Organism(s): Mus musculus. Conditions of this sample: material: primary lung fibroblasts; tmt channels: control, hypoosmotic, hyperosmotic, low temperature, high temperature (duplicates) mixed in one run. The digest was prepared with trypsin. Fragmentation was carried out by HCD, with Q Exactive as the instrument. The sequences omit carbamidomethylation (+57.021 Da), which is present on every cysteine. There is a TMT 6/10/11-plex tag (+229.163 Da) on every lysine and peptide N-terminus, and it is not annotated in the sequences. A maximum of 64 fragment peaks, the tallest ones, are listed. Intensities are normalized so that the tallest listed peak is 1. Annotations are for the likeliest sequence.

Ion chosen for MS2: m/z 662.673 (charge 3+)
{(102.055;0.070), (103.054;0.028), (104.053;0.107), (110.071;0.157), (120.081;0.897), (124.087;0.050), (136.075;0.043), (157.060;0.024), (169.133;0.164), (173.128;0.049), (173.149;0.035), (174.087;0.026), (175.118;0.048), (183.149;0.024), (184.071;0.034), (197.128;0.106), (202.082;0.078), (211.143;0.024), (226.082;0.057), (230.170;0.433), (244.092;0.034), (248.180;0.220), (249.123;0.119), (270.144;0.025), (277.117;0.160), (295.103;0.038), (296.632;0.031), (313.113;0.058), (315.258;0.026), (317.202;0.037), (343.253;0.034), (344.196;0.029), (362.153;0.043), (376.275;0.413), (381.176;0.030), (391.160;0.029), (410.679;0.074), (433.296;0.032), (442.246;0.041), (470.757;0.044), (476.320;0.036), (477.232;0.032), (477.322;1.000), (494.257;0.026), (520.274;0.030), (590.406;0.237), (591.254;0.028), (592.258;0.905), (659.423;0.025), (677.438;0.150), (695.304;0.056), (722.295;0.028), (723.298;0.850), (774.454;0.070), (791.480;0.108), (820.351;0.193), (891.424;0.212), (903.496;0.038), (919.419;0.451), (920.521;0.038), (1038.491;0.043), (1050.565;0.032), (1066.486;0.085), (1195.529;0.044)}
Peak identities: y1+ 376.275; y2+ 477.322; y3+ 590.406; y4+ 677.438; y5+ 791.480; y6+ 920.521; b1+ 317.202; b2+ 477.232; b3+ 592.258; b4+ 723.298; b5+ 820.351; b6+ 919.419; b7+ 1066.486; b8+ 1195.529; y4-H2O+ 659.423; y5-NH3+ 774.454; y6-NH3+ 903.496; y7-NH3+ 1050.565; a4+ 695.304; a6+ 891.424; a7+ 1038.491; internal PV-CO 169.133; internal NS-CO 174.087; internal NS-H2O 184.071; internal PV 197.128; internal NS 202.082; internal EN-H2O 226.082; internal EN 244.092; internal FE-CO 249.123; internal FE 277.117; internal PVF 344.196; internal FEN 391.160; imm E 102.055; imm M 104.053; imm F 120.081; cleaved tag 230.170
Call: SCDMPVFENSITK
Confidence: 99%
Other contenders: none found
Share of listed intensity explained: 85% | Cleavages seen: 12 of 12 | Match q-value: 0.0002 | Precursor neutral mass: 1984.997 Da | Order not fixed by the main ion series: none